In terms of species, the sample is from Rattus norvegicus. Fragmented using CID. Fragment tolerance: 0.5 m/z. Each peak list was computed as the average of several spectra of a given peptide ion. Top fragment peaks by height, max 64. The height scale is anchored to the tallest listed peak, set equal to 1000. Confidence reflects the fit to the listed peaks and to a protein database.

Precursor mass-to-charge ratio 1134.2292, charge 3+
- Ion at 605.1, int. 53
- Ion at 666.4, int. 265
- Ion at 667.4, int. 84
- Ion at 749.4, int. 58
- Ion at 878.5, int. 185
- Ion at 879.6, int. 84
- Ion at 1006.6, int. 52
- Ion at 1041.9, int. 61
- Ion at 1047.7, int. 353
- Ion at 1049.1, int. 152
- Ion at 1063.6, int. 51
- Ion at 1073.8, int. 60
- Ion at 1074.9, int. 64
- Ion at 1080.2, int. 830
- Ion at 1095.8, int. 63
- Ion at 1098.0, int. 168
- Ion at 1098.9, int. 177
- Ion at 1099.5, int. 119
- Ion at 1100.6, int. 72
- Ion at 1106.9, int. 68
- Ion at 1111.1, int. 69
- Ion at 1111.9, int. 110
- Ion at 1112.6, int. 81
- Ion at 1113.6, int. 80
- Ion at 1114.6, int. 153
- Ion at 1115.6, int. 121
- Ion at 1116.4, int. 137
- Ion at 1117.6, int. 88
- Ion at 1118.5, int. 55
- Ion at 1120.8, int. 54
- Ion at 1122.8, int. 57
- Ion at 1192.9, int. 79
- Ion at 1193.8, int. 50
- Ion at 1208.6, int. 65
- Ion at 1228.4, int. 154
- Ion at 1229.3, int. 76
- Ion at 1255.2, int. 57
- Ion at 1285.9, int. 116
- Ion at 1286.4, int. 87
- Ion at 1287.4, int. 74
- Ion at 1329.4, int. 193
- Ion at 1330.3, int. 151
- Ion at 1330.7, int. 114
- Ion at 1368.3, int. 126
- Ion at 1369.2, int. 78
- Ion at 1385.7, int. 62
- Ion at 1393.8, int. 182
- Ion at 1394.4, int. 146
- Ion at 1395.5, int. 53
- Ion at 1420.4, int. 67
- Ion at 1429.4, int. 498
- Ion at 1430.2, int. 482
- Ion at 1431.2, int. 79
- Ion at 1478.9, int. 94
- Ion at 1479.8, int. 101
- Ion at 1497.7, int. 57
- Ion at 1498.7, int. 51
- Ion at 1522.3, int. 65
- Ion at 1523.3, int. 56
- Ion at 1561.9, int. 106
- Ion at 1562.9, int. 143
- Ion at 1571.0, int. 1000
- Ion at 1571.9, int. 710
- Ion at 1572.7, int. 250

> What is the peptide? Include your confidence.
YPPSVAESDAADIVFLIDSSDAMKPDGIAHIR
P(correct): 0.99

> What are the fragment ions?
666.4 y6, 878.5 y8, 1006.6 y9, 1208.6 y11, 1497.7 y14, 749.4 y14 2+, 1099.5 y20 2+, 1192.9 y22 2+, 1228.4 y23 2+, 1285.9 y24 2+, 1329.4 y25 2+, 1429.4 y27 2+, 1478.9 y28 2+, 1522.3 y29 2+, 1571.0 y30 2+, 1047.7 y30 3+, 1080.2 y31 3+, 1562.9 b15, 1368.3 b26 2+, 1420.4 y27-H2O 2+, 1561.9 y30-H2O 2+, 1393.8 y26 2+ or y13-NH3, 1479.8 y14-H2O or b29-H2O 2+, 667.4 y6 iso1, 879.6 y8 iso1, 1498.7 y14 iso1

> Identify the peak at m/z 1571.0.
The annotation at m/z 1571.0 is y30 2+, which stands for the last 30 residues (PSVAESDAADIVFLIDSSDAMKPDGIAHIR), charge 2+.

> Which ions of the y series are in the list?
y6, y8, y9, y11, y14, y20, y22, y23, y24, y25, y27, y28, y29, y30 and y31.